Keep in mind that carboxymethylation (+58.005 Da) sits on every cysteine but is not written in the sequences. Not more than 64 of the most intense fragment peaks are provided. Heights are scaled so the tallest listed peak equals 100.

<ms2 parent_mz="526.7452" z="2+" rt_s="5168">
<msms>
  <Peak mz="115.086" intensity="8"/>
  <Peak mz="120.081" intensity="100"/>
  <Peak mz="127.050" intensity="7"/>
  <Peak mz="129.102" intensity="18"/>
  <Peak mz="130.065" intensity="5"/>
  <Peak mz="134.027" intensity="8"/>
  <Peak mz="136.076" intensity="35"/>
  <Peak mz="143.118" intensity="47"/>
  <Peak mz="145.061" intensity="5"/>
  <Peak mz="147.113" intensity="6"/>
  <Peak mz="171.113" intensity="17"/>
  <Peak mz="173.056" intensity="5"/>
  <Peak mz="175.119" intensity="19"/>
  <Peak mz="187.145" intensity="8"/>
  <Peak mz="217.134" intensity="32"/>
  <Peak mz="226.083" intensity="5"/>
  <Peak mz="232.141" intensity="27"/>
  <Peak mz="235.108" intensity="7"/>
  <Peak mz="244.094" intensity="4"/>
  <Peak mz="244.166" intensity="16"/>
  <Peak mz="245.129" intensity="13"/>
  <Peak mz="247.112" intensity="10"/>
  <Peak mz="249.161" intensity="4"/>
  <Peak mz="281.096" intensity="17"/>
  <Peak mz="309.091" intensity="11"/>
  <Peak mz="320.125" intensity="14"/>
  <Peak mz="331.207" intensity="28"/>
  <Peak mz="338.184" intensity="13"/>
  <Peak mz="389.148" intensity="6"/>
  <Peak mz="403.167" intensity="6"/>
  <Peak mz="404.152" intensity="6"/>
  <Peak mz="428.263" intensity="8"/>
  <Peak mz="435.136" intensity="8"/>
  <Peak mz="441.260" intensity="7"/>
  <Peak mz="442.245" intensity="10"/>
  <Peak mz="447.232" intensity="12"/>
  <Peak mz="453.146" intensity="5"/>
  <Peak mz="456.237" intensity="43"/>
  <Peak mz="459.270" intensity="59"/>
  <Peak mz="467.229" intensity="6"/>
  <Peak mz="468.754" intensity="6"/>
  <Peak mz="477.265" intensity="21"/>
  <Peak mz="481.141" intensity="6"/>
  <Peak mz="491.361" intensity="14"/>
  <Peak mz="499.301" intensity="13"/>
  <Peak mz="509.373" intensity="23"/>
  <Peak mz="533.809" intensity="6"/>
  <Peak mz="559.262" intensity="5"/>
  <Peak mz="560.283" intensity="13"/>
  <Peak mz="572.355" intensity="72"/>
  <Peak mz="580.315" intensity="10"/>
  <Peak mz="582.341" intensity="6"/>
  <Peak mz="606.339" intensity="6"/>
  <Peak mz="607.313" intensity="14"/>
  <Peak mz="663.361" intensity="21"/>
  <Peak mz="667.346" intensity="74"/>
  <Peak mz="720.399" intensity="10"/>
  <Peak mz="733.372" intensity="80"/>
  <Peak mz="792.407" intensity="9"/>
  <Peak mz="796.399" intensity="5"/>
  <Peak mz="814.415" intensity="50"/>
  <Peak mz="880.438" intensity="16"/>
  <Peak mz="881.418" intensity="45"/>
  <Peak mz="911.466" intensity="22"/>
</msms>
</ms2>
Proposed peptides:
1. GDFCIQVGR, probability 0.99
PTMs: only the fixed ones
Chemical formula: C44H69N13O15S
Theoretical neutral mass: 1051.4757 Da
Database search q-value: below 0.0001
Precursor neutral mass: 1051.476 Da
Interpreted peaks: 120.081: immonium F, 145.061: a2, 173.056: b2, 175.119: y1, 232.141: y2, 320.125: b3, 331.207: y3, 403.167: int(CIQ), 441.260: y4-18, 442.245: y4-17, 453.146: a4, 459.270: y4, 481.141: b4, 572.355: y5, 733.372: y6, 880.438: y7

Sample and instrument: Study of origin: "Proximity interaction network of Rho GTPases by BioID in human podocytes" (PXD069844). The sample was obtained from Homo sapiens. Experimental condition: material: immortalized podocytes, streptavidin pulldown; treatment: BioID bait Cdc42; genotype: wild type. Protease for the digest: trypsin. The measurements were made on Orbitrap Fusion.